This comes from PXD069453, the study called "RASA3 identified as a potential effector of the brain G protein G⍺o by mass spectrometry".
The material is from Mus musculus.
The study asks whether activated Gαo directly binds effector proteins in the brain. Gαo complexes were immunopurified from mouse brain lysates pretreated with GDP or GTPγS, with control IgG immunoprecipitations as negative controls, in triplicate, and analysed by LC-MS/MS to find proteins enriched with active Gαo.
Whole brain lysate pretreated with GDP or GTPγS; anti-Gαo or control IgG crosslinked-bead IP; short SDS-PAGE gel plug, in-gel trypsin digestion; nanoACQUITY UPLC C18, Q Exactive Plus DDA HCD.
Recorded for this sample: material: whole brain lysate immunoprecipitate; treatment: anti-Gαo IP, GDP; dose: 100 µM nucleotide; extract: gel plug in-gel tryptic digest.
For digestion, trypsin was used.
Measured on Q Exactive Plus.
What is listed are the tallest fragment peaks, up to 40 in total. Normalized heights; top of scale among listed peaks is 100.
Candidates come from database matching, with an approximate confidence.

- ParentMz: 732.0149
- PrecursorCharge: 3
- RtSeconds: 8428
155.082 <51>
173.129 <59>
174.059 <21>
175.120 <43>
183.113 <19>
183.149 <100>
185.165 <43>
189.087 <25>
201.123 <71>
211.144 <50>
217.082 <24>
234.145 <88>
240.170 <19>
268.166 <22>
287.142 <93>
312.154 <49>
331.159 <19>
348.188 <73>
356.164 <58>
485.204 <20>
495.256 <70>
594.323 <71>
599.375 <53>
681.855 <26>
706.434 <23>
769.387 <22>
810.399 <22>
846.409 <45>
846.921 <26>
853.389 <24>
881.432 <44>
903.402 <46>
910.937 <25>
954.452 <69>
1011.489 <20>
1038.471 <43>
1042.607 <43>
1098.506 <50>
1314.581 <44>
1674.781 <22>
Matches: {"[+42.0106]-MLSEAEEPREVATDVFNSK": "99%"}
PTMs: acetylation on the N-terminus | Formula: C93H148N24O35S | Theoretical neutral mass: 2193.0260 Da | Explained intensity: 56% | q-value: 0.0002 | Protein match: Tumor necrosis factor alpha-induced protein 8 (Tnfaip8, Q921Z5) | Location: 1-19 | Organism: Mus musculus | Neutral mass: 2193.023 Da | Stretches of unproven order: A5-E7, P8-V11, T13-D14, S18-K19
Labelled peaks: 234.145 y2, 348.188 y3, 495.256 y4, 594.323 y5, 810.399 y7, 881.432 y8, 681.855 y12^2+, 846.409 y15^2+, 910.937 y16^2+, 954.452 y17^2+, 174.059 b1, 287.142 b2, 331.159 y3-NH3, 1674.781 y15-NH3, 356.164 b3-H2O, 485.204 b4-H2O, 173.129 int(LS-CO), 183.113 int(LS-H2O), 189.087 int(SE-CO), 201.123 int(LS), 217.082 int(SE)